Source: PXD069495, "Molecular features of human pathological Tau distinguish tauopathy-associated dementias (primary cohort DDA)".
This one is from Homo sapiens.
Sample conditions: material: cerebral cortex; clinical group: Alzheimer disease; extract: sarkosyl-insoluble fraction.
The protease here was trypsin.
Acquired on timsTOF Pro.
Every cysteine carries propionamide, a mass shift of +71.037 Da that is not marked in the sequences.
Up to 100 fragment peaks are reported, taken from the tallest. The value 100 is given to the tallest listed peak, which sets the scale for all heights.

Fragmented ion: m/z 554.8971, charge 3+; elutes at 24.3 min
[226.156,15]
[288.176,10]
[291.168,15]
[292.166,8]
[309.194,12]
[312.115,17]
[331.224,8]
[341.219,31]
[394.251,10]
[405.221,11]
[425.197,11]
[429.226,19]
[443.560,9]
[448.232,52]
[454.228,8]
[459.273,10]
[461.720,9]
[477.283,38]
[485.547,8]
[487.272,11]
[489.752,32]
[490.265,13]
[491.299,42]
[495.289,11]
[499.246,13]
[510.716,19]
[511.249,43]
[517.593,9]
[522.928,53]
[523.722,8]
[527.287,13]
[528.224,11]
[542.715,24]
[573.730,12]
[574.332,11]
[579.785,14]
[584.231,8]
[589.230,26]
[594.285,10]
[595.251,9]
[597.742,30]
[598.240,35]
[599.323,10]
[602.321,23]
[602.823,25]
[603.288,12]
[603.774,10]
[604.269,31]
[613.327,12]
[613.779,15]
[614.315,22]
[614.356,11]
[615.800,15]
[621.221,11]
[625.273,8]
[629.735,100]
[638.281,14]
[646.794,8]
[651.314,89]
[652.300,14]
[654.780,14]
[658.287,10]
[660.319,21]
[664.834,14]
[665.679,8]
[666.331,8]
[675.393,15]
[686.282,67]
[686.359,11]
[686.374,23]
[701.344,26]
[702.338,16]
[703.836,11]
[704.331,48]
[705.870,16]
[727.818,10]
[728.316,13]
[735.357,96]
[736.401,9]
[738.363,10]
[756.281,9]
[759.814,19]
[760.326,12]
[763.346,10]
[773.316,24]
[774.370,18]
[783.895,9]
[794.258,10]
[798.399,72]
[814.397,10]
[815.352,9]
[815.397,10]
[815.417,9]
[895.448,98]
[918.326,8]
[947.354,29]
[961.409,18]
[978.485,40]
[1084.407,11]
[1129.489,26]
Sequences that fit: {"GSFICHCDM[+15.9949]GYSGK": "firm, 99%"}
Mods: oxidation on M9
Molecular formula: C69H103N19O23S3
Monoisotopic mass: 1661.6636 Da
Mass error: +3.5 ppm
Bonds covered: 10 of 13
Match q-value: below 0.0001
Source protein: Fibrillin-1 (FBN1, P35555)
Protein positions: 1301-1314
Species: Homo sapiens
Observed mass: 1661.669 Da
Peak annotations:
291.168: y(3)
454.228: y(4)
510.716: y(9)-CH4SO++
511.249: y(5)
542.715: y(9)++
594.285: y(6)-CH4SO
621.221: y(10)-NH3++
629.735: y(10)++
658.287: y(6)
686.282: y(11)++
727.818: y(12)-CH4SO++
728.316: y(12)-CH4SO++ isotope
756.281: y(7)-NH3
759.814: y(12)++
773.316: y(7)
947.354: y(8)
1084.407: y(9)